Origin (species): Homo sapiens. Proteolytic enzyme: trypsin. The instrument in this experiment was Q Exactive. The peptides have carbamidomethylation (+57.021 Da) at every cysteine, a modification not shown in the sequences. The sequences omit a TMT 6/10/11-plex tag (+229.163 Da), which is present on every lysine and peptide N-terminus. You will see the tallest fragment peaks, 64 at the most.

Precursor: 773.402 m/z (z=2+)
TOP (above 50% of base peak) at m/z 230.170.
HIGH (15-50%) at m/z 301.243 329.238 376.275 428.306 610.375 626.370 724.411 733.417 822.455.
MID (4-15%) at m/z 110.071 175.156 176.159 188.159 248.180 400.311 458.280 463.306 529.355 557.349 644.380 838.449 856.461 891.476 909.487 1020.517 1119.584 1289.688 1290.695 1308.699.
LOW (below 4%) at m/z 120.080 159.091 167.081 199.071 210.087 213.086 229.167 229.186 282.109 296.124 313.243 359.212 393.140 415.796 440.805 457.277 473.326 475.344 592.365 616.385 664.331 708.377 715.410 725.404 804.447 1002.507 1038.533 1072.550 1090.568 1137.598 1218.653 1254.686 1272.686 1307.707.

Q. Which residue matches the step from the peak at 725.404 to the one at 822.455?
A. That is a gap of 97.051, so it matches proline (P) (residue mass 97.053).

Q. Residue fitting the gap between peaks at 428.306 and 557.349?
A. Delta = 129.043; match: glutamate (E) (residue mass 129.043).

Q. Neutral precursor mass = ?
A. The m/z less the proton mass (1.00728), all multiplied by 2, is 1544.789 Da.

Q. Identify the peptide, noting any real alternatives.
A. VVES[Phospho]PDFSK
Conf.: 99%
Other possibilities: none found

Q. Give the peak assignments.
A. 120.080: imm(F); 213.086: internal PD; 230.170: tag ion; 301.243: a1; 329.238: b1; 376.275: y1; 400.311: a2; 428.306: b2; 463.306: y2; 529.355: a3; 557.349: b3; 592.365: y3-H2O; 610.375: y3; 626.370: b4-H3PO4; 708.377: y4-NH3; 724.411: precursor-H3PO4++; 725.404: y4; 804.447: y5-H2O; 822.455: y5; 838.449: b6-H3PO4; 891.476: y6-H3PO4; 1020.517: y7-H3PO4; 1072.550: b8-H3PO4; 1119.584: y8-H3PO4

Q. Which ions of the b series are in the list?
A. b1, b2 and b3.

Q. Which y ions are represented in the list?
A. y1, y2, y3, y4 and y5.